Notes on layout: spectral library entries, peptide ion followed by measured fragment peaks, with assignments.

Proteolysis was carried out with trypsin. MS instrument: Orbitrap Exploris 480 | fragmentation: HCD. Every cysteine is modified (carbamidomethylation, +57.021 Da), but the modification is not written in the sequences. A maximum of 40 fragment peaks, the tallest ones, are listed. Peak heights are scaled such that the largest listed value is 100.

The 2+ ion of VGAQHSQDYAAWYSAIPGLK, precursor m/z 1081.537
Masse 155.08, Int. 4 <internal-PG>; Masse 159.09, Int. 5 <immonium W>; Masse 268.17, Int. 6 <internal-IPG>; Masse 373.13, Int. 3; Masse 376.19, Int. 9; Masse 414.27, Int. 100 <y(4)>;
Masse 465.25, Int. 6 <a(5)>; Masse 489.28, Int. 11; Masse 493.25, Int. 11 <b(5)>; Masse 527.35, Int. 6 <y(5)>; Masse 580.28, Int. 6 <b(6)>; Masse 588.34, Int. 5;
Masse 685.42, Int. 5 <y(7)>; Masse 708.34, Int. 4 <b(7)>; Masse 823.37, Int. 9 <b(8)>; Masse 848.48, Int. 5 <y(8)>; Masse 903.94, Int. 3 <y(16)++>; Masse 958.53, Int. 6;
Masse 986.43, Int. 6 <b(9)>; Masse 1034.57, Int. 4 <y(9)>; Masse 1057.46, Int. 8 <b(10)>; Masse 1072.52, Int. 4 <prec-H2O++>; Masse 1105.60, Int. 4 <y(10)>; Masse 1128.50, Int. 14 <b(11)>;
Masse 1176.64, Int. 5 <y(11)>; Masse 1201.61, Int. 4; Masse 1314.58, Int. 9 <b(12)>; Masse 1339.71, Int. 4 <y(12)>; Masse 1340.73, Int. 4; Masse 1359.68, Int. 4;
Masse 1416.70, Int. 18; Masse 1477.64, Int. 5 <b(13)>; Masse 1545.76, Int. 10; Masse 1617.69, Int. 4 <b(15)-H2O>; Masse 1635.72, Int. 6 <b(15)>; Masse 1669.83, Int. 7 <y(15)>;
Masse 1692.81, Int. 4; Masse 1748.81, Int. 23 <b(16)>; Masse 1749.79, Int. 25; Masse 1750.77, Int. 9
ID confidence: 99%

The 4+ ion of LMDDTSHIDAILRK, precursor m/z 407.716
Masse 104.05, Int. 100 <immonium M>; Masse 110.07, Int. 28 <immonium H>; Masse 120.08, Int. 82; Masse 129.10, Int. 45 <y(1)-H2O>; Masse 130.09, Int. 23 <y(1)-NH3>; Masse 136.08, Int. 20;
Masse 143.12, Int. 15; Masse 147.11, Int. 48 <y(1)>; Masse 157.13, Int. 23 <internal-AI-CO>; Masse 169.13, Int. 85; Masse 175.12, Int. 16; Masse 185.06, Int. 22;
Masse 185.13, Int. 25 <internal-AI>; Masse 199.18, Int. 24; Masse 201.07, Int. 14; Masse 201.12, Int. 14; Masse 203.07, Int. 15 <internal-DD-CO>; Masse 217.14, Int. 55 <a(2)>;
Masse 223.11, Int. 15; Masse 231.06, Int. 13 <internal-DD>; Masse 293.19, Int. 14; Masse 363.68, Int. 14; Masse 388.23, Int. 27; Masse 416.30, Int. 32 <y(3)>;
Masse 483.30, Int. 13 <y(8)++>; Masse 501.31, Int. 38; Masse 515.22, Int. 16; Masse 577.34, Int. 27 <y(10)++>; Masse 589.31, Int. 35; Masse 600.42, Int. 19 <y(5)>;
Masse 607.29, Int. 15; Masse 628.31, Int. 27; Masse 634.85, Int. 27 <y(11)++>; Masse 692.36, Int. 68 <y(12)++>; Masse 702.39, Int. 14; Masse 715.44, Int. 39 <y(6)>;
Masse 716.46, Int. 18; Masse 726.36, Int. 15; Masse 727.38, Int. 16; Masse 828.53, Int. 23 <y(7)>
ID confidence: 99%

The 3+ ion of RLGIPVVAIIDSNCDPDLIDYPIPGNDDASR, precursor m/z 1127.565
Masse 183.15, Int. 6 <internal-IP-CO>; Masse 211.14, Int. 4 <internal-IP>; Masse 213.09, Int. 4 <internal-DP>; Masse 326.17, Int. 4 <internal-PDL>; Masse 328.19, Int. 6; Masse 333.19, Int. 3 <y(3)>;
Masse 416.18, Int. 8 <y(8)++>; Masse 440.30, Int. 16 <b(4)>; Masse 441.29, Int. 4; Masse 448.21, Int. 4 <y(4)>; Masse 512.31, Int. 8; Masse 554.28, Int. 8 <internal-PDLID>;
Masse 602.78, Int. 3 <y(11)++>; Masse 611.38, Int. 3; Masse 612.38, Int. 4; Masse 636.42, Int. 6 <b(6)>; Masse 734.30, Int. 3 <y(7)>; Masse 735.49, Int. 11 <b(7)>;
Masse 806.53, Int. 12 <b(8)>; Masse 831.36, Int. 100 <y(8)>; Masse 918.49, Int. 4; Masse 919.61, Int. 16 <b(9)>; Masse 944.44, Int. 3 <y(9)>; Masse 1032.69, Int. 11 <b(10)>;
Masse 1041.49, Int. 45 <y(10)>; Masse 1147.72, Int. 8 <b(11)>; Masse 1202.64, Int. 6; Masse 1204.57, Int. 13 <y(11)>; Masse 1205.55, Int. 6; Masse 1319.59, Int. 20 <y(12)>;
Masse 1348.79, Int. 4 <b(13)>; Masse 1432.67, Int. 7 <y(13)>; Masse 1508.81, Int. 3 <b(14)>; Masse 1513.82, Int. 6; Masse 1514.81, Int. 9; Masse 1570.83, Int. 8;
Masse 1571.84, Int. 12; Masse 1623.85, Int. 14 <b(15)>; Masse 1642.87, Int. 6; Masse 1757.84, Int. 4 <y(16)>
ID confidence: 99%

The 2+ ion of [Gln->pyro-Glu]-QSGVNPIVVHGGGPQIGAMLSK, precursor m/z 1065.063
Masse 129.10, Int. 14 <y(1)-H2O>; Masse 147.11, Int. 11 <y(1)>; Masse 183.15, Int. 23; Masse 234.14, Int. 43 <y(2)>; Masse 310.21, Int. 22 <internal-PIV>; Masse 327.17, Int. 28 <a(4)>;
Masse 347.23, Int. 30 <y(3)>; Masse 355.16, Int. 29 <b(4)>; Masse 409.28, Int. 11 <internal-PIVV>; Masse 469.20, Int. 78 <b(5)>; Masse 478.27, Int. 20 <y(4)>; Masse 566.26, Int. 29 <b(6)>;
Masse 606.33, Int. 41 <y(6)>; Masse 626.83, Int. 9 <y(13)++>; Masse 651.34, Int. 37 <a(7)>; Masse 679.34, Int. 72 <b(7)>; Masse 719.42, Int. 12 <y(7)>; Masse 762.40, Int. 9 <b(16)++>;
Masse 778.41, Int. 55 <b(8)>; Masse 830.97, Int. 31 <y(17)++>; Masse 877.48, Int. 17 <b(9)>; Masse 888.48, Int. 13; Masse 944.52, Int. 14 <y(9)>; Masse 1001.54, Int. 11 <y(10)>;
Masse 1014.53, Int. 29 <b(10)>; Masse 1056.56, Int. 16; Masse 1058.57, Int. 16 <y(11)>; Masse 1071.55, Int. 11 <b(11)>; Masse 1115.59, Int. 75 <y(12)>; Masse 1185.60, Int. 10 <b(13)>;
Masse 1252.64, Int. 100 <y(13)>; Masse 1351.71, Int. 82 <y(14)>; Masse 1410.71, Int. 15 <b(15)>; Masse 1450.78, Int. 35 <y(15)>; Masse 1523.79, Int. 20 <b(16)>; Masse 1651.87, Int. 15;
Masse 1660.91, Int. 17 <y(17)>; Masse 1782.91, Int. 12; Masse 1783.89, Int. 14; Masse 1896.99, Int. 12
ID confidence: 99%